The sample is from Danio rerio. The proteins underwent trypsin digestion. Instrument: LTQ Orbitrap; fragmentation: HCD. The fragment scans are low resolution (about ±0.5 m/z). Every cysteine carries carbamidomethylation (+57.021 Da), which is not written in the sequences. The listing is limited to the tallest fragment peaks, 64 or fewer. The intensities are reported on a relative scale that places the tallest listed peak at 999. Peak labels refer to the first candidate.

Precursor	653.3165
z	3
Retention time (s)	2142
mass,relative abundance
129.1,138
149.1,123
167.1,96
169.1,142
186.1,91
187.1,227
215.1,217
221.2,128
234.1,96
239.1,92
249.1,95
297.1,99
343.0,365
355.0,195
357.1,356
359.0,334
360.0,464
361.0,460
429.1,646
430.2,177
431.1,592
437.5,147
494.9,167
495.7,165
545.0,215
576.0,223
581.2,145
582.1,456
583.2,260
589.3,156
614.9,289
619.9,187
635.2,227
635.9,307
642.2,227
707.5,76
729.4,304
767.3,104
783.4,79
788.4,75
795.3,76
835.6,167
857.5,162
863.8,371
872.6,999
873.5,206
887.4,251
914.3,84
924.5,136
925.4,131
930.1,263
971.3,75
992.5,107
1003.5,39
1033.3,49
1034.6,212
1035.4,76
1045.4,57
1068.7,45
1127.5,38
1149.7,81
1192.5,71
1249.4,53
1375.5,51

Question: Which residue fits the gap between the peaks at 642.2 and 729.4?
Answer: A residue mass of 87.0, that of serine (S), matches the observed gap of 87.2.

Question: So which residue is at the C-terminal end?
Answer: K (lysine).

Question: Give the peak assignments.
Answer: y2 +SK = 234.1; y3++ +H = 186.1; y6 +GVD = 642.2; y7 +S = 729.4; y9 +GT = 887.4; y10 +F = 1034.6; y16++ = 872.6; y17++ +D = 930.1; b2 +VD = 215.1; b7 = 795.3; b8 +E = 924.5; y1-H2O = 129.1; a2 = 187.1; b16+++ or y16-H2O+++ = 576.0; y14++ or a7 = 767.3; y10 iso1 = 1035.4

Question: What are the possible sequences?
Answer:
1. VDPNRVNEFGTSGVDHSK	0.99